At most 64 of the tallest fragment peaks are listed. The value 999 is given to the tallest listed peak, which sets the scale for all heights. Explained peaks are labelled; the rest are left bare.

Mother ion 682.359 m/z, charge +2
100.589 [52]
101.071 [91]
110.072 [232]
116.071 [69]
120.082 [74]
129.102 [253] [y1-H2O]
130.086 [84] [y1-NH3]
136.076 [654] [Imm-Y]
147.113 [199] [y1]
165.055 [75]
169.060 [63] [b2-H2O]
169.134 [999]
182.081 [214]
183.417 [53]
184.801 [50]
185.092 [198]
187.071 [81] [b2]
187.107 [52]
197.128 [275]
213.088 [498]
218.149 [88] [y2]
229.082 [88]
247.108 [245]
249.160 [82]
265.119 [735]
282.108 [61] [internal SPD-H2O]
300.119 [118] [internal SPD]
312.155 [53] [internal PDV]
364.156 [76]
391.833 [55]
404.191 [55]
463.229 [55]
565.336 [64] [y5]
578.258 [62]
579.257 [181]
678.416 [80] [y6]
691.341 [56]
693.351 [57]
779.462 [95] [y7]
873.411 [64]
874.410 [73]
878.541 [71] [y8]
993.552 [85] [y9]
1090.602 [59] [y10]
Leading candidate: EGSPDVTLAYLAK
How sure: very strong, 99%
Alternative assignments: none found
Modified residues: none
Chemical formula: C61H98N14O21
Calculated monoisotopic mass: 1362.7031 Da
Bond coverage: 9 of 12
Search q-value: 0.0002
Protein: ENTH domain-containing protein (SMACR_05777, A0A8S8ZIV0)
Location: 71-83
Observed mass: 1362.703 Da

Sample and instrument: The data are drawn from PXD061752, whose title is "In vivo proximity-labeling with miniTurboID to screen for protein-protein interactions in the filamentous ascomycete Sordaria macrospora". Sample species: Sordaria macrospora. Peptides were produced with trypsin as the protease. Measurements were performed with Q Exactive HF as the instrument. Peaks come from MaxQuant's processed lists, in which most multiply charged fragments are given as 1+.